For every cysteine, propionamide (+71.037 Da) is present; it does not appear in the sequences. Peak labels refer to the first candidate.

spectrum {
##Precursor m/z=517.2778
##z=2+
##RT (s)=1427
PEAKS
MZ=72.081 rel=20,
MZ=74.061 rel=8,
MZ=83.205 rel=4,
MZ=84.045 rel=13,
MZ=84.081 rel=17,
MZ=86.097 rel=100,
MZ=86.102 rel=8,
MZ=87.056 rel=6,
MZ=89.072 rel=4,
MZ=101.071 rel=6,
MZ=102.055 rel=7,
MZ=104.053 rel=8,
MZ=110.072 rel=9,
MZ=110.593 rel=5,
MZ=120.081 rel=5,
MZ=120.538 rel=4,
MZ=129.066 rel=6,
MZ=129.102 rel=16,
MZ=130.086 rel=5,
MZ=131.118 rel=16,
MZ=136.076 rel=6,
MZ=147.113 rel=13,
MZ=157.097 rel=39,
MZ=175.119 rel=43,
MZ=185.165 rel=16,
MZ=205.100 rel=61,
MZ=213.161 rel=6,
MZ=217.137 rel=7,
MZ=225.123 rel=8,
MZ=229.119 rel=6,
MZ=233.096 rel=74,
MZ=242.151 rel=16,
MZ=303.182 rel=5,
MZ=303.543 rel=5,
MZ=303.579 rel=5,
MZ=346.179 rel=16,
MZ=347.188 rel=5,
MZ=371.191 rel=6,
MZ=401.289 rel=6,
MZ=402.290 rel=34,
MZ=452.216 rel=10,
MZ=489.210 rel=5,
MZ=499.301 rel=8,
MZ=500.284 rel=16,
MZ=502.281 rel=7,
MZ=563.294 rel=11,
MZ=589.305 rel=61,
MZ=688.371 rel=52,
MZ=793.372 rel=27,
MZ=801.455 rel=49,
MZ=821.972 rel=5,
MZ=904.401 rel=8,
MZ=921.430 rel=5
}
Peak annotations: y1 +R at 175.119, y2 +Q at 303.182, y4 +QA at 502.281, y5 +S at 589.305, y6 +V at 688.371, y7 +I at 801.455, b2 +TM at 233.096, b3 +I at 346.179, a1 at 74.061, a2 at 205.100, int. IV-CO at 185.165, int. IV at 213.161, immonium V at 72.081, immonium Q-NH3 at 84.045, immonium L/I at 86.097, immonium Q at 101.071, immonium M at 104.053
Match: TMIVSQAQR (almost certain)
Theoretical neutral mass: 1032.5386 Da
Mass error: +2.4 ppm
Cleavages seen: 6 of 8
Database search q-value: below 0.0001
Protein's organism: Bos taurus
Residues whose order the peaks leave open: T1-M2, Q6-A7

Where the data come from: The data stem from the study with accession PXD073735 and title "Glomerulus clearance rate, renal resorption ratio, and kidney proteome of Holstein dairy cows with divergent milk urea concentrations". Derived from Bos taurus. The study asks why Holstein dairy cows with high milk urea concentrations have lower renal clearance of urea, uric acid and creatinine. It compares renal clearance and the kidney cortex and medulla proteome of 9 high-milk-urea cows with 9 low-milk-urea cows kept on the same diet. Conditions of this sample: strain: German Holstein; material: kidney cortex and medulla; medium: total mixed ration, 15% crude protein. Peptides were produced with trypsin as the protease. The peptides were measured on Q Exactive HF.